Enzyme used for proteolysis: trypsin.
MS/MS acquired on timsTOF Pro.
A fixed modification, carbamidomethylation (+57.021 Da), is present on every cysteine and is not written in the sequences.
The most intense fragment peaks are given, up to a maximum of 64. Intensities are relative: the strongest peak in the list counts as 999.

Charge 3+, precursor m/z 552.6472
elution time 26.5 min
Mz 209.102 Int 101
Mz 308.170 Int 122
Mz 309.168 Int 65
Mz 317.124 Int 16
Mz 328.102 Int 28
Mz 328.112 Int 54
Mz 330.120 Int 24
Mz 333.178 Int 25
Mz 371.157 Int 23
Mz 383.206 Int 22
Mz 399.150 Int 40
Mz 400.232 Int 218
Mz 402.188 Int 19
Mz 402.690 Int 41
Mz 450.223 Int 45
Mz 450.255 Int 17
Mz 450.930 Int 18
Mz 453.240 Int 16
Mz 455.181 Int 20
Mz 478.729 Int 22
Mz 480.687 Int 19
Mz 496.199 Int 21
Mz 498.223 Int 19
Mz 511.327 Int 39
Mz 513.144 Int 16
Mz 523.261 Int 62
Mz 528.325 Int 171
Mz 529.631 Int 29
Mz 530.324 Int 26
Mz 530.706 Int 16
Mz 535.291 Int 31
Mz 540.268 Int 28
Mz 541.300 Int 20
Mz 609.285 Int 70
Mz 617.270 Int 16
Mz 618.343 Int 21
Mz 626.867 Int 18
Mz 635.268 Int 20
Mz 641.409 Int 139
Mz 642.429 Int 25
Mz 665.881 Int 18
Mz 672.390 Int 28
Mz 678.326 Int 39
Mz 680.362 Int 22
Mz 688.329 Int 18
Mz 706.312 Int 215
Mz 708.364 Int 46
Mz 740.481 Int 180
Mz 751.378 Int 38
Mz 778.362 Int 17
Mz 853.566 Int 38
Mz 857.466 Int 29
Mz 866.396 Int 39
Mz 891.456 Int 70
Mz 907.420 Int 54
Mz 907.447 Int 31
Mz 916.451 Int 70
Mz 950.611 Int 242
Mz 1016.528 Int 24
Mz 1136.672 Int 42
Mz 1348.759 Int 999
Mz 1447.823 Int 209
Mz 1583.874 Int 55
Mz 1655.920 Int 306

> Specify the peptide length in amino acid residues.
Its length is 16 residues.

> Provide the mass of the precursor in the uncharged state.
The neutral mass is 1654.920 Da, from (m/z − 1.00728) × 3.

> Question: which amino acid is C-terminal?
Residue: arginine (R).

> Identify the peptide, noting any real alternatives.
AHVPDDAPIVLKPGAR - 99%

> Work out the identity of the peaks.
m/z 400.232: y4
m/z 528.325: y5
m/z 641.409: y6
m/z 740.481: y7
m/z 853.566: y8
m/z 950.611: y9
m/z 511.327: y10(2+)
m/z 1136.672: y11
m/z 1348.759: y13
m/z 450.255: y13(3+)
m/z 1447.823: y14
m/z 209.102: b2
m/z 308.170: b3
m/z 635.268: b6
m/z 706.312: b7
m/z 402.188: b8(2+)
m/z 916.451: b9
m/z 383.206: y4-NH3
m/z 665.881: y13-H2O(2+)
m/z 617.270: b6-H2O
m/z 1655.920: p
m/z 328.112: PDD internal
m/z 399.150: PDDA internal
m/z 609.285: PDDAPI internal